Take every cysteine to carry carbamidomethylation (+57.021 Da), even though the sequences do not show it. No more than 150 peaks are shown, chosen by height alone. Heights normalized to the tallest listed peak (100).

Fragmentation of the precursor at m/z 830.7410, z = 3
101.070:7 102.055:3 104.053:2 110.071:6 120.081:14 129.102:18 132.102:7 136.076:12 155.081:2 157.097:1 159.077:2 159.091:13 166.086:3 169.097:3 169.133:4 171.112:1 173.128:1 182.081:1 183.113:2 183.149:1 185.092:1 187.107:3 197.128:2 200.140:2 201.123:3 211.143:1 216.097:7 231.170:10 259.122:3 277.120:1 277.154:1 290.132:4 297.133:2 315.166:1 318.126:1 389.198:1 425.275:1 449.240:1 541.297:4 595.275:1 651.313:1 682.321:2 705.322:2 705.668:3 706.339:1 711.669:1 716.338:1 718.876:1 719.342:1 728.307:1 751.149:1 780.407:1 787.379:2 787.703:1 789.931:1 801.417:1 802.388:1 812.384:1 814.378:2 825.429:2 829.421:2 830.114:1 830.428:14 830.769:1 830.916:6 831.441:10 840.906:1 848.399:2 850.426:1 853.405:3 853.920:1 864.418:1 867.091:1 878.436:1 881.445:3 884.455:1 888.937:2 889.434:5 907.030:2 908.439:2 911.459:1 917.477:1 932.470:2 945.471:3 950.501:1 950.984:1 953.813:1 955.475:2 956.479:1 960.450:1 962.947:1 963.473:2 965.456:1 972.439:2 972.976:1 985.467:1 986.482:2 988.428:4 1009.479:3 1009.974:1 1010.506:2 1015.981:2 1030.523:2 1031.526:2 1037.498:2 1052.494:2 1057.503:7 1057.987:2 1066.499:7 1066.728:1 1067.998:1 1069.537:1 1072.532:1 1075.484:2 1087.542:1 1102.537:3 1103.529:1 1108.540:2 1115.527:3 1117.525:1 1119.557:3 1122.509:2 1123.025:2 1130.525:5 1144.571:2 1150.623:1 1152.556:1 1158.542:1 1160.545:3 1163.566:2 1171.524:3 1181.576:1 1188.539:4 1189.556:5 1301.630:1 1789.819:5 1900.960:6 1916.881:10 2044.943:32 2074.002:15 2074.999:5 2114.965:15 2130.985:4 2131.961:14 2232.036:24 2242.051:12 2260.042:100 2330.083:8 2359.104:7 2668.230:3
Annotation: y1+ +L 132.102, y2+ +V 231.170, y10+ 1189.556, y20++ 1152.556, b2+ +WM 318.126, b8+ 988.428, b10+ +SL 1188.539, b11+ +L 1301.630, b11++ 651.313, b16+ 1916.881, b17+ +Q 2044.943, b18+ +S 2131.961, b18++ 1066.499, b19+ +Q 2260.042, b19++ 1130.525, b20+ +V 2359.104, y8-H2O+ 955.475, b10-NH3+ 1171.524, b18-NH3+ 2114.965, b18-H2O++ 1057.503, b18-NH3++ 1057.987, b19-H2O+ 2242.051, a2+ 290.132, a10+ 1160.545, a19+ 2232.036, internal-SL-CO 173.128, internal-SL-H2O 183.113, internal-SL 201.123, internal-QS 216.097, internal-SQV 315.166, immonium Q 101.070, immonium E 102.055, immonium M 104.053, immonium W 159.091, y8-H2O+ isotope 956.479
Rank 1: WMNGDRIDSLLESDRQQSQVL 90%
Formula: C104H168N32O37S | Error: +1.7 ppm | Matched intensity: 52% | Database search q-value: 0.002 | Protein's organism: Mus musculus | Residues whose order the peaks leave open: N3-D8, S9-L10, E12-Q16

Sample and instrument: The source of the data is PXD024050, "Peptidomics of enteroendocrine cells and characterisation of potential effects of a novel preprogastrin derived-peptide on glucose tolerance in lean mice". Biological source: Mus musculus. Digestion: none; peptides measured without protease treatment. Instrument for these spectra: Q Exactive.